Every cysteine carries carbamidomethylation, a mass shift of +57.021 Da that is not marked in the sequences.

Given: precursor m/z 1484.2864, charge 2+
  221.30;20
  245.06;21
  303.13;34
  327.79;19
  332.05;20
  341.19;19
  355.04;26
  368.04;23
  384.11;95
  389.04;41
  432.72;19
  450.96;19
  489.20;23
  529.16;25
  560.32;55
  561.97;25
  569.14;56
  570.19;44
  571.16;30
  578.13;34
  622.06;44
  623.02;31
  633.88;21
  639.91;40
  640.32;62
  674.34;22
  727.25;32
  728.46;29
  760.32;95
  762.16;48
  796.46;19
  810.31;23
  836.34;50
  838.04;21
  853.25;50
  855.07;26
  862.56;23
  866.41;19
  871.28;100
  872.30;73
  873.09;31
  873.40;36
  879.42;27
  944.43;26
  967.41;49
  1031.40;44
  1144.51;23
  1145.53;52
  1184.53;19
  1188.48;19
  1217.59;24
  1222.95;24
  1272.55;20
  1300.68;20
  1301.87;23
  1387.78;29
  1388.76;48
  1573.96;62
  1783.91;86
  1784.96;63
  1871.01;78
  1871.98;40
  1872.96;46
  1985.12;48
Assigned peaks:
  303.13 y(2)
  560.32 y(5)
  760.32 y(7)
  944.43 y(9)
  1031.40 y(10)
  1144.51 y(11)
  1387.78 y(14)
  1573.96 y(16)
  1783.91 y(18)
  1871.01 y(19)
  389.04 b(4)
  871.28 b(9)
  1184.53 b(12)
  569.14 b(6)-18
  853.25 b(9)-18
  967.41 b(10)-17
  1784.96 y(18) 13C
  1871.98 y(19) 13C
Ranked matches: {"(fo)-SGESPTANVLLSPLSVATALSALSLGAEQR": "35%"}
Observed mass: 2966.558 Da

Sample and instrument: Proteolysis was carried out with trypsin. MS2 fragmentation method: HCD. Fragment m/z values are accurate only to about 0.5.